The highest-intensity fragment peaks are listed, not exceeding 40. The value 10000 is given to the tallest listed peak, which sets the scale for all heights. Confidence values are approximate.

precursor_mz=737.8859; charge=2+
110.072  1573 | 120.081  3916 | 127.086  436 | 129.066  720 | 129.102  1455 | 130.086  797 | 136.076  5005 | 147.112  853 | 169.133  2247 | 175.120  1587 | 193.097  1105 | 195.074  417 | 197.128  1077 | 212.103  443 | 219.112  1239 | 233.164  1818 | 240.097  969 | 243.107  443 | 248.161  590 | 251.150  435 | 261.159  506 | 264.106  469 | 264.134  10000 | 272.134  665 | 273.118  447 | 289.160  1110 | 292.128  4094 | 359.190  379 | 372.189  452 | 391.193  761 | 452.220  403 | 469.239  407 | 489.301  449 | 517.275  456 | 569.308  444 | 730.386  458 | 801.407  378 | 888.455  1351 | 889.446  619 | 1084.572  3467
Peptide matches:
  [Carbamidomethyl]-AYVPVSANVVENR - 0.80
Peaks accounted for:
b1 129.066
Y immonium 136.076
int. VP-CO 169.133
y1 175.120
int. VP 197.128
a2 264.134
y2-NH3 272.134
int. SAN 273.118
y2 289.160
b2 292.128
int. VSAN 372.189
b3 391.193
int. PVSAN 469.239
y4 517.275
b5-H2O 569.308
y6 730.386
y7 801.407
y8 888.455
y10 1084.572

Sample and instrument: Cleaved with trypsin. Note that fragmentation was by HCD.